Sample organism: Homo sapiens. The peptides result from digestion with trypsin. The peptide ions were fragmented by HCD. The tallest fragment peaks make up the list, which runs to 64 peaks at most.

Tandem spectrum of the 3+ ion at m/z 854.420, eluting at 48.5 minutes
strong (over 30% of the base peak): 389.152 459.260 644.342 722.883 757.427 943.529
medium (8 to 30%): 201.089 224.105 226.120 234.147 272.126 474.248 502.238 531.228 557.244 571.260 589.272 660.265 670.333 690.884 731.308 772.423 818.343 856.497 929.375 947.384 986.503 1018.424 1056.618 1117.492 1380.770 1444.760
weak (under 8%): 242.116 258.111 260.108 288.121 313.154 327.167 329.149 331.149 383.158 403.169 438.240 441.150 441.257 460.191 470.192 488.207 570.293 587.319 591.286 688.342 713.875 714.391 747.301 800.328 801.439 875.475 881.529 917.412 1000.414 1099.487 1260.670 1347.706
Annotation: b2 201.089 | internal PSG-H2O 224.105 | internal QP 226.120 | y2 234.147 | internal PSG 242.116 | internal QE 258.111 | internal MQ 260.108 | b3 272.126 | internal EAS 288.121 | internal PQS 313.154 | internal QEA 329.149 | internal AMQ 331.149 | internal MQE 389.152 | b4 403.169 | y4 459.260 | internal EAMQ 460.191 | internal PSGM[+15.9949]L 502.238 | b5 531.228 | y5-NH3 570.293 | y5 587.319 | internal PSGM[+15.9949]LS 589.272 | y6 644.342 | y14-CH4SO++ 690.884 | y14-H2O++ 713.875 | y14++ 722.883 | b7 731.308 | y7 757.427 | y15++ 772.423 | b8-H2O 800.328 | b8 818.343 | y8 856.497 | b9-H2O 929.375 | y9 943.529 | b9 947.384 | b10-H2O 1000.414 | b10 1018.424 | y10 1056.618 | b11-H2O 1099.487 | b11 1117.492 | y12 1260.670 | y13 1347.706 | y14 1444.760
Possible identities:
  AEAMQEASEAVPSGM[+15.9949]LSVLGQPQSK (confidence 99%)
Modified residues: oxidation on M15 | Calculated mass: 2560.2149 Da | Matched intensity: 84% | Cleavages seen: 19 of 24 | Species: Homo sapiens | Stretches of unproven order: A1-E2, E6-A7, G14-M15, P22-Q23, S24-K25